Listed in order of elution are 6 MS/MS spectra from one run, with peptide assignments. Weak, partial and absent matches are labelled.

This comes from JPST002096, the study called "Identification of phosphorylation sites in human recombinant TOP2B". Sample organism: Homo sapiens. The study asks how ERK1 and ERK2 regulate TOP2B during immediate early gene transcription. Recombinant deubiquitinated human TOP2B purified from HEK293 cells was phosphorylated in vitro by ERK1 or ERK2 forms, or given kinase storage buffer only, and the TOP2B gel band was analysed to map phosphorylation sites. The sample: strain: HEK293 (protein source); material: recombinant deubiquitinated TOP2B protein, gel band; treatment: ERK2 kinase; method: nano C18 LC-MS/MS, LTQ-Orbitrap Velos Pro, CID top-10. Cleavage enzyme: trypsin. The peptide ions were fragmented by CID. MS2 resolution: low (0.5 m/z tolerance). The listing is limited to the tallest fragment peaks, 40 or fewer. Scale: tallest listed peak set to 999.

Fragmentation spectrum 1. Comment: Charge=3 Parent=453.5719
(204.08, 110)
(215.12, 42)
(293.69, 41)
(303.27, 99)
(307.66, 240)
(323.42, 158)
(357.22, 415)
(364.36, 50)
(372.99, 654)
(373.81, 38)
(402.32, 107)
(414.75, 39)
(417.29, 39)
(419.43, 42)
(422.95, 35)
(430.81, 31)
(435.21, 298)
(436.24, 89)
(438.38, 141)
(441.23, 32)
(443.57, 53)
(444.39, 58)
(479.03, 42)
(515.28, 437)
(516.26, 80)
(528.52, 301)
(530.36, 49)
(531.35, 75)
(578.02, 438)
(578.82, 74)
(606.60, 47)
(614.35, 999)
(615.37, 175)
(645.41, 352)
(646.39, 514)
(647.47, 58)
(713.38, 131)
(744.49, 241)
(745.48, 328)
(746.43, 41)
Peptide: HVDYVVDQ(+0.98)VVGK
Confidence in the match: 75%
Alternatives: HVDYVVDQVVGK with an M+1 precursor, probability 20%
Protein: DNA topoisomerase 2-beta (TOP2B, Q02880)
Assignments (top candidate):
(204.08, 110) [y2]
(215.12, 42) [?]
(293.69, 41) [?]
(303.27, 99) [y3]
(307.66, 240) [b5^2]
(323.42, 158) [?]
(357.22, 415) [b6^2]
(364.36, 50) [?]
(372.99, 654) [y7^2]
(373.81, 38) [?]
(402.32, 107) [y4]
(414.75, 39) [b7^2]
(417.29, 39) [?]
(419.43, 42) [?]
(422.95, 35) [y8^2]
(430.81, 31) [?]
(435.21, 298) [?]
(436.24, 89) [?]
(438.38, 141) [?]
(441.23, 32) [?]
(443.57, 53) [?]
(444.39, 58) [?]
(479.03, 42) [?]
(515.28, 437) [b4]
(516.26, 80) [b4 iso1]
(528.52, 301) [b9^2]
(530.36, 49) [?]
(531.35, 75) [y5]
(578.02, 438) [?]
(578.82, 74) [?]
(606.60, 47) [?]
(614.35, 999) [b5]
(615.37, 175) [b5 iso1]
(645.41, 352) [?]
(646.39, 514) [y6]
(647.47, 58) [y6 iso1]
(713.38, 131) [b6]
(744.49, 241) [?]
(745.48, 328) [y7]
(746.43, 41) [y7 iso1]

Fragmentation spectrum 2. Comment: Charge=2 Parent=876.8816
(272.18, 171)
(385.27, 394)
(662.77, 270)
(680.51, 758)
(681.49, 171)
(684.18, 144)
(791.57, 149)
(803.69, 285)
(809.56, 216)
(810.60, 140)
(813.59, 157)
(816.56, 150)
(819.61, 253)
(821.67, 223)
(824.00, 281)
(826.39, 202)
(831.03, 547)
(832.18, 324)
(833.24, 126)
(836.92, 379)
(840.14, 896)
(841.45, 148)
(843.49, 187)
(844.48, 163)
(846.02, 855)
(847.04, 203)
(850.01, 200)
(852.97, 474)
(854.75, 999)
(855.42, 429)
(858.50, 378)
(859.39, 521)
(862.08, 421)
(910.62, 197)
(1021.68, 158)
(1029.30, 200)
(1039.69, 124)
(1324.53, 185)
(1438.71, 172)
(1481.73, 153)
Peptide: SESDLEETEPVVIPR with an iron(III) ion in place of three protons (+52.911 Da) (unlocalised)
Confidence in the match: 90%
Alternatives: none
Protein: DNA topoisomerase 2-beta (TOP2B, Q02880)
Assignments:
(272.18, 171) [y2]
(385.27, 394) [y3]
(662.77, 270) [?]
(680.51, 758) [y6]
(681.49, 171) [y6 iso1]
(684.18, 144) [?]
(791.57, 149) [y7-18]
(803.69, 285) [?]
(809.56, 216) [y7]
(810.60, 140) [y7 iso1]
(813.59, 157) [?]
(816.56, 150) [?]
(819.61, 253) [?]
(821.67, 223) [?]
(824.00, 281) [?]
(826.39, 202) [?]
(831.03, 547) [?]
(832.18, 324) [?]
(833.24, 126) [?]
(836.92, 379) [?]
(840.14, 896) [?]
(841.45, 148) [?]
(843.49, 187) [?]
(844.48, 163) [?]
(846.02, 855) [?]
(847.04, 203) [?]
(850.01, 200) [?]
(852.97, 474) [?]
(854.75, 999) [?]
(855.42, 429) [?]
(858.50, 378) [?]
(859.39, 521) [?]
(862.08, 421) [?]
(910.62, 197) [y8]
(1021.68, 158) [y9-18]
(1029.30, 200) [?]
(1039.69, 124) [y9]
(1324.53, 185) [?]
(1438.71, 172) [?]
(1481.73, 153) [b13]

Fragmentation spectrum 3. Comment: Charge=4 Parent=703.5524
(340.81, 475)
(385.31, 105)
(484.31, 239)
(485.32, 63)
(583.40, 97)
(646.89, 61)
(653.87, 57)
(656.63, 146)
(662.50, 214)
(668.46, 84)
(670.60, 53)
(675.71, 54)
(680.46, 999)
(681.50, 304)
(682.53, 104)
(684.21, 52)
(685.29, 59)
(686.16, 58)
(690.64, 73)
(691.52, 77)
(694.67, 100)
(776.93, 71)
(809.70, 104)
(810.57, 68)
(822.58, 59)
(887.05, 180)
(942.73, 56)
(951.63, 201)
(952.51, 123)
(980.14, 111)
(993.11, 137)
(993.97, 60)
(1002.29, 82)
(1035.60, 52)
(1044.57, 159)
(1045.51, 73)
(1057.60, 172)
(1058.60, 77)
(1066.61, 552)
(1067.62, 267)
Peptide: NPWSDDESKSESDLEETEPVVIPR, carrying an iron(III) ion in place of three protons (+52.911 Da) at an undetermined site
Confidence in the match: 40%
Alternatives: none
Assignments:
(340.81, 475) [y6^2]
(385.31, 105) [y3]
(484.31, 239) [y4]
(485.32, 63) [?]
(583.40, 97) [y5]
(646.89, 61) [?]
(653.87, 57) [?]
(656.63, 146) [y17^3]
(662.50, 214) [y6-18]
(668.46, 84) [?]
(670.60, 53) [?]
(675.71, 54) [?]
(680.46, 999) [y6]
(681.50, 304) [y6 iso1]
(682.53, 104) [?]
(684.21, 52) [?]
(685.29, 59) [?]
(686.16, 58) [?]
(690.64, 73) [?]
(691.52, 77) [?]
(694.67, 100) [?]
(776.93, 71) [?]
(809.70, 104) [?]
(810.57, 68) [?]
(822.58, 59) [b14^2]
(887.05, 180) [b15^2]
(942.73, 56) [?]
(951.63, 201) [b16^2]
(952.51, 123) [?]
(980.14, 111) [?]
(993.11, 137) [b17-18^2]
(993.97, 60) [?]
(1002.29, 82) [b17^2]
(1035.60, 52) [?]
(1044.57, 159) [?]
(1045.51, 73) [?]
(1057.60, 172) [b18-18^2]
(1058.60, 77) [?]
(1066.61, 552) [b18^2]
(1067.62, 267) [?]

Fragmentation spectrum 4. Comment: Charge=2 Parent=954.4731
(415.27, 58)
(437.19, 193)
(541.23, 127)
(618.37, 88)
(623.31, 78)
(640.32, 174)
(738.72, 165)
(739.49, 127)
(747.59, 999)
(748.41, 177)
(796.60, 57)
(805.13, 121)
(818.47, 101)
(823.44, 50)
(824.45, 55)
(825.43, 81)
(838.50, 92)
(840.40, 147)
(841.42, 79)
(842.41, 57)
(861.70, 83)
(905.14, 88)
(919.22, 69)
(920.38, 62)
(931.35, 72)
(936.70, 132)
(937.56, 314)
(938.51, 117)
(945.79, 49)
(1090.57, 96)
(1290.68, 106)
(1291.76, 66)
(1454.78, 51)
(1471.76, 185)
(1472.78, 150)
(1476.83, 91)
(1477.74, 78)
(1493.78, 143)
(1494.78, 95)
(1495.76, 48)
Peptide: VSIDPESNIISIWNNGK with a sodium ion in place of a proton (+21.982 Da) (unlocalised)
Confidence in the match: 90%
Alternatives: none
Protein: DNA topoisomerase 2-beta (TOP2B, Q02880)
Assignments:
(415.27, 58) [?]
(437.19, 193) [?]
(541.23, 127) [?]
(618.37, 88) [y5]
(623.31, 78) [y11^2]
(640.32, 174) [?]
(738.72, 165) [?]
(739.49, 127) [?]
(747.59, 999) [y13^2]
(748.41, 177) [?]
(796.60, 57) [?]
(805.13, 121) [y14^2]
(818.47, 101) [y7]
(823.44, 50) [?]
(824.45, 55) [?]
(825.43, 81) [?]
(838.50, 92) [?]
(840.40, 147) [?]
(841.42, 79) [?]
(842.41, 57) [?]
(861.70, 83) [y15^2]
(905.14, 88) [y16^2]
(919.22, 69) [?]
(920.38, 62) [?]
(931.35, 72) [?]
(936.70, 132) [?]
(937.56, 314) [?]
(938.51, 117) [?]
(945.79, 49) [?]
(1090.57, 96) [b10]
(1290.68, 106) [b12]
(1291.76, 66) [b12 iso1]
(1454.78, 51) [?]
(1471.76, 185) [?]
(1472.78, 150) [?]
(1476.83, 91) [b13]
(1477.74, 78) [b13 iso1]
(1493.78, 143) [y13]
(1494.78, 95) [y13 iso1]
(1495.76, 48) [?]

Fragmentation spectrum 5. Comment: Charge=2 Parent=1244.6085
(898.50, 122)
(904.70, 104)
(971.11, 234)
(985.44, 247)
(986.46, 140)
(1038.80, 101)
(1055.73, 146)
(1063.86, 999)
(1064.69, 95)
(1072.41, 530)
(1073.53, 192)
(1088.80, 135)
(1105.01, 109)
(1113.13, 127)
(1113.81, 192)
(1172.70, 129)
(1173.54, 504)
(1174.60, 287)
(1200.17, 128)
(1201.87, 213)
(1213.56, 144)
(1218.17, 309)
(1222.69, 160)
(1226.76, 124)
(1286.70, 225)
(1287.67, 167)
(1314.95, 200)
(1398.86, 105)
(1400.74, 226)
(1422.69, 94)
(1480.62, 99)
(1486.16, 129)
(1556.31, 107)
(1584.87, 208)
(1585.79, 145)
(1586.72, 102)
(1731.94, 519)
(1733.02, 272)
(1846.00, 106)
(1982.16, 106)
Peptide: VYVPALIFGQLLTSSN(+0.98)YDDDEK
Confidence in the match: 45%
Alternatives: VYVPALIFGQLLTSSNYDDDEK with an M+1 precursor, probability 10%
Assignments (top candidate):
(898.50, 122) [?]
(904.70, 104) [?]
(971.11, 234) [y17-18^2]
(985.44, 247) [?]
(986.46, 140) [y8]
(1038.80, 101) [?]
(1055.73, 146) [?]
(1063.86, 999) [y19^2]
(1064.69, 95) [?]
(1072.41, 530) [?]
(1073.53, 192) [y9]
(1088.80, 135) [b10]
(1105.01, 109) [?]
(1113.13, 127) [?]
(1113.81, 192) [y20^2]
(1172.70, 129) [?]
(1173.54, 504) [?]
(1174.60, 287) [y10]
(1200.17, 128) [?]
(1201.87, 213) [b11]
(1213.56, 144) [?]
(1218.17, 309) [?]
(1222.69, 160) [?]
(1226.76, 124) [?]
(1286.70, 225) [?]
(1287.67, 167) [y11]
(1314.95, 200) [b12]
(1398.86, 105) [b13-17]
(1400.74, 226) [y12]
(1422.69, 94) [?]
(1480.62, 99) [?]
(1486.16, 129) [?]
(1556.31, 107) [?]
(1584.87, 208) [?]
(1585.79, 145) [y14]
(1586.72, 102) [y14 iso1]
(1731.94, 519) [?]
(1733.02, 272) [?]
(1846.00, 106) [y16]
(1982.16, 106) [?]

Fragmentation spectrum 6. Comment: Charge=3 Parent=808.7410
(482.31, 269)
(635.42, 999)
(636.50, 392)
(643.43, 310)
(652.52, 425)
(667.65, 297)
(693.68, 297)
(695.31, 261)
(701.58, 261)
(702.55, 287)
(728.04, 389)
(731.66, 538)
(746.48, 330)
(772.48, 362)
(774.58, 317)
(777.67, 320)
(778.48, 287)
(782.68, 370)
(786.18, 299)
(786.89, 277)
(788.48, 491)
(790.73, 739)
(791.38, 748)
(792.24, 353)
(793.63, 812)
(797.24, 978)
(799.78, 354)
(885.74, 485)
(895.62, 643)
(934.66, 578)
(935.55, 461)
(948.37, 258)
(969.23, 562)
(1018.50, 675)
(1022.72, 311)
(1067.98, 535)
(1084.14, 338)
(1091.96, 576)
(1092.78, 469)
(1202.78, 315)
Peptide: GTIQELGQNQ(+0.98)YAVSGEIFVVDR
Confidence in the match: 15%
Alternatives: GTIQELGQN(+0.98)QYAVSGEIFVVDR, probability 15%; GTIQ(+0.98)ELGQNQYAVSGEIFVVDR, probability 10%; GTIQELGQ(+0.98)NQYAVSGEIFVVDR, probability 5%
Assignments (top candidate):
(482.31, 269) [?]
(635.42, 999) [y5]
(636.50, 392) [y5 iso1]
(643.43, 310) [?]
(652.52, 425) [?]
(667.65, 297) [?]
(693.68, 297) [b13-18^2]
(695.31, 261) [?]
(701.58, 261) [?]
(702.55, 287) [b13^2]
(728.04, 389) [?]
(731.66, 538) [?]
(746.48, 330) [?]
(772.48, 362) [?]
(774.58, 317) [b15^2]
(777.67, 320) [?]
(778.48, 287) [?]
(782.68, 370) [?]
(786.18, 299) [?]
(786.89, 277) [?]
(788.48, 491) [?]
(790.73, 739) [?]
(791.38, 748) [?]
(792.24, 353) [?]
(793.63, 812) [?]
(797.24, 978) [?]
(799.78, 354) [y14^2]
(885.74, 485) [?]
(895.62, 643) [b17^2]
(934.66, 578) [y8]
(935.55, 461) [?]
(948.37, 258) [y17^2]
(969.23, 562) [b18^2]
(1018.50, 675) [b19^2]
(1022.72, 311) [?]
(1067.98, 535) [b20^2]
(1084.14, 338) [?]
(1091.96, 576) [?]
(1092.78, 469) [?]
(1202.78, 315) [?]